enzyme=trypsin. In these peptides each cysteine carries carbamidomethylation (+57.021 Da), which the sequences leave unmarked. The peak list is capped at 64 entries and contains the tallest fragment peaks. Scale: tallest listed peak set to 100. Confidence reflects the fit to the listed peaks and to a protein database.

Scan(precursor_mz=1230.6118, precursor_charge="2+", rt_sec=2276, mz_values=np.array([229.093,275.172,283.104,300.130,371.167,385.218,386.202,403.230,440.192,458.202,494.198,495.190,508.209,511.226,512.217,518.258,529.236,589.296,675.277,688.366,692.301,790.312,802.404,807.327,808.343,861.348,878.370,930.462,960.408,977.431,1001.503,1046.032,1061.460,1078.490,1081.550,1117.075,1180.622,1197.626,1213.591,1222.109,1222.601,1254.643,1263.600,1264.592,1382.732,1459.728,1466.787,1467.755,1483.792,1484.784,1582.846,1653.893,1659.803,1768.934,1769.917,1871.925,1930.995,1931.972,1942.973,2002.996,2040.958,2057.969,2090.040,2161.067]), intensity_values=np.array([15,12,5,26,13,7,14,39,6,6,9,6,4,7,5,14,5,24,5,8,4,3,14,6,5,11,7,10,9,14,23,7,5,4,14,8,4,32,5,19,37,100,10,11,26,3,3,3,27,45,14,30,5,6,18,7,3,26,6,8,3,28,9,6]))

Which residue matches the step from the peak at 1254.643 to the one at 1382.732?
The gap equals 128.089 and corresponds to lysine (K), which has a residue mass of 128.095.

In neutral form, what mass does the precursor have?
2459.209 Da, where the mass equals 2 times (m/z − 1.00728).

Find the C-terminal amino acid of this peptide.
Lysine, symbol K.

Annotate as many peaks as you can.
b2 229.093
y3 275.172
b3-NH3 283.104
b3 300.130
b4 371.167
y4-H2O 385.218
y4-NH3 386.202
y4 403.230
b5-H2O 440.192
b5 458.202
b6-H2O 511.226
b6-NH3 512.217
y5 518.258
b6 529.236
y6 589.296
b7-NH3 675.277
y7 688.366
b7 692.301
b8-NH3 790.312
y8 802.404
b8 807.327
b9-NH3 861.348
b9 878.370
y9 930.462
b10-NH3 960.408
b10 977.431
y10 1001.503
b11-NH3 1061.460
b11 1078.490
y12 1197.626
parent-NH3 2+ 1222.109
parent-NH3 2+ isotope 1222.601
y13 1254.643
b13 1263.600
y14 1382.732
b15 1459.728
y15-NH3 1466.787
y15 1483.792
y15 isotope 1484.784
y16 1582.846
y17 1653.893
y18 1768.934
b19 1871.925
y19 1931.972
b20 1942.973
y20 2002.996
b21-NH3 2040.958
b21 2057.969
y21 2090.040
y22 2161.067

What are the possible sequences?
NNAASAYDAVTKGPVAQNVADQGAK (0.99)